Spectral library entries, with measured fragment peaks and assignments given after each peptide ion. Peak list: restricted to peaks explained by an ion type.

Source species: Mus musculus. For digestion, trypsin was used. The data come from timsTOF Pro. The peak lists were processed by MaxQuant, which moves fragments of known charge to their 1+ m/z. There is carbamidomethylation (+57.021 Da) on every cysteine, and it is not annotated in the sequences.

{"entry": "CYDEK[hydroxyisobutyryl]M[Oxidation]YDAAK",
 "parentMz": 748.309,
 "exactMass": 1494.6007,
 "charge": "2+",
 "mz": [1495.610,1172.513,1057.489,568.167,714.316,782.301,324.098,928.443,404.215,439.125],
 "relInt": [1.00,0.07,0.04,0.03,0.03,0.03,0.03,0.02,0.01,0.01],
 "annotation": ["parent","y9","y8","b4","y6","b5","b2","y7","y4","b3"]}
Confidence: 90%

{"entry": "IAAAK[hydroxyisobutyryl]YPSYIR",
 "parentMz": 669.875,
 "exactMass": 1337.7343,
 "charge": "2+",
 "mz": [1338.741,798.415,635.350,1154.622,1012.543,541.336,1083.587,704.399,513.344,506.775,357.213,428.249,256.166,676.408,1225.670],
 "relInt": [1.00,0.53,0.46,0.36,0.20,0.15,0.15,0.12,0.05,0.04,0.04,0.03,0.03,0.01,0.01],
 "annotation": ["parent","y6","y5","y9","y7","b5","y8","b6","a5","y7++","internal-AAK[hydroxyisobutyryl]","internal-AAAK[hydroxyisobutyryl]","b3","a6","y10"]}
Confidence: 90%

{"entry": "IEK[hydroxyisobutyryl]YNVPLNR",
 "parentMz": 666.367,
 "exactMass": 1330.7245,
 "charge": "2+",
 "mz": [1331.724,499.299,875.472,1089.605,712.408,457.265,833.440,598.367,816.409,492.245,377.180,609.823,805.444,717.347],
 "relInt": [1.00,0.30,0.23,0.20,0.19,0.12,0.10,0.05,0.03,0.02,0.02,0.02,0.02,0.01],
 "annotation": ["parent","y4","y7","y8","y6","b3","b6","y5","b6-NH3","internal-K[hydroxyisobutyryl]YN","internal-YNV","y9++","a6","b5-NH3"]}
Confidence: 90%